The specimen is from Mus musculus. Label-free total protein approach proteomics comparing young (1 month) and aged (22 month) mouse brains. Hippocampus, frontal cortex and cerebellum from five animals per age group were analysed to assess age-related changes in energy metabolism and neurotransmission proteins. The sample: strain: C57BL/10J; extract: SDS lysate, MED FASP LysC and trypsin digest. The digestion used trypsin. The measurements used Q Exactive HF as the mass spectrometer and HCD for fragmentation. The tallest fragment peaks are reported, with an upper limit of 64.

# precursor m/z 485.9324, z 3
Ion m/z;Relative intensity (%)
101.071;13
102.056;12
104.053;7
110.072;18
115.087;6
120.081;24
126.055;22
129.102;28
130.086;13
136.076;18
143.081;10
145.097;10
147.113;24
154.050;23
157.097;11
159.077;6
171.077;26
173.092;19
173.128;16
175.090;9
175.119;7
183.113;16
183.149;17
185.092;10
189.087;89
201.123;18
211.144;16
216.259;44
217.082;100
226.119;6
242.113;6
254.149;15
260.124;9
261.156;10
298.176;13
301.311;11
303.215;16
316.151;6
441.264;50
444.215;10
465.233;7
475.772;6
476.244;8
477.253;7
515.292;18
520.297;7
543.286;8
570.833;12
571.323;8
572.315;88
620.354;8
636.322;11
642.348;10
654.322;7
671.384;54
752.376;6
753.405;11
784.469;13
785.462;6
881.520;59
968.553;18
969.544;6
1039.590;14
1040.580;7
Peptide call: SEVTASPLVGPDRK
Confidence: very high, 99%
Competing matches: -
Molecular formula: C62H106N18O22; Calculated mass: 1454.7729 Da; Intensity explained: 68%; Backbone bonds with an ion: 11 of 13; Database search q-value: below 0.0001; From protein: Serine/threonine-protein kinase MARK1 (Mark1, Q8VHJ5); Precursor neutral mass: 1454.775 Da; Residues whose order the peaks leave open: S1-E2, P11-D12
Ion assignments: {"102.056": "immonium E", "129.102": "y1-H2O+", "130.086": "y1-NH3+", "145.097": "int(TA-CO)", "147.113": "y1+", "157.097": "int(VG)", "159.077": "int(AS)", "173.092": "int(TA)", "173.128": "int(VT-CO)", "183.113": "int(VT-H2O)", "183.149": "int(PL-CO)", "185.092": "int(SP)", "189.087": "a2+", "201.123": "int(VT)", "211.144": "int(PL)", "217.082": "b2+", "242.113": "int(TAS-H2O)", "254.149": "int(VGP)", "260.124": "int(TAS)", "298.176": "int(SPL)", "303.215": "y2+", "316.151": "b3+", "441.264": "y8++", "475.772": "y9-H2O++", "515.292": "y4+", "520.297": "y10++", "572.315": "y5+", "620.354": "y12++", "671.384": "y6+", "784.469": "y7+", "881.520": "y8+", "968.553": "y9+", "1039.590": "y10+"}